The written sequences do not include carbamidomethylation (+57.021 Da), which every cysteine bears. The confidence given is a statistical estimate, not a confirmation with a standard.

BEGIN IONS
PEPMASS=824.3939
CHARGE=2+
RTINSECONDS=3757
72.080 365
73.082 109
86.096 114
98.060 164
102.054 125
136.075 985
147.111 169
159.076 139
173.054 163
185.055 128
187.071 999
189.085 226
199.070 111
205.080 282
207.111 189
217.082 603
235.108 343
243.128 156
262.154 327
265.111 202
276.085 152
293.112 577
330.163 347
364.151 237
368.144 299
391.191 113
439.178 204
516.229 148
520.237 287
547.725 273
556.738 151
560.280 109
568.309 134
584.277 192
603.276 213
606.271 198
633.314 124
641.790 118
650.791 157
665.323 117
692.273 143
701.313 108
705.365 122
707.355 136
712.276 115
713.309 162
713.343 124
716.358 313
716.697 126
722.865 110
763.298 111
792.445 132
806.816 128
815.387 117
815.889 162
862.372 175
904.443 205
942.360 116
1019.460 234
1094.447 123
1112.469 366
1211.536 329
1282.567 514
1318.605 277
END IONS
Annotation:
y2: 262.154
y3: 391.191
y4: 520.237
y5: 633.314
y8: 904.443
y9: 1019.460
y12: 1318.605
y13 2+: 716.358
b2: 217.082
b3: 330.163
b5: 516.229
y13-H2O 2+: 707.355
b2-H2O: 199.070
a2: 189.085
precursor-H2O 2+: 815.387
precursor-NH3 2+: 815.889
immonium L/I: 86.096
immonium E: 102.054
Candidates:
#1 SELGELDEAALEESR (high, 99%)
Mods: none
Calculated mass: 1646.7635 Da
Explained intensity: 27%
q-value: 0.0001
Measured neutral mass: 1646.773 Da
Probable co-eluting peptide: VAPDGYCVSYVAYEG, charge 2, m/z 825.36; its peaks: y2 205.080, y3 368.144, y4 439.178, b6 603.276, y6 701.313, b8 862.372, b10 1112.469, b11 1211.536, b12 1282.567

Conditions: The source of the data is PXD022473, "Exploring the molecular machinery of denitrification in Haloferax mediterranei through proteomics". The sample originates from Haloferax mediterranei ATCC 33500. Sample details: strain: R-4 (ATCC 33500); material: membrane fraction (detergent micelles); genotype: wild type; treatment: anaerobic with 50 mM nitrate (denitrifying); time: 6 days anaerobic incubation; medium: 20% salt water with 0.5% yeast extract; extract: Triton X-100 solubilised membrane proteins; method: reversed-phase peptide LC, positive ESI QTOF, Auto MS/MS. Proteins were cut into peptides with trypsin. Tandem mass spectra were obtained by CID.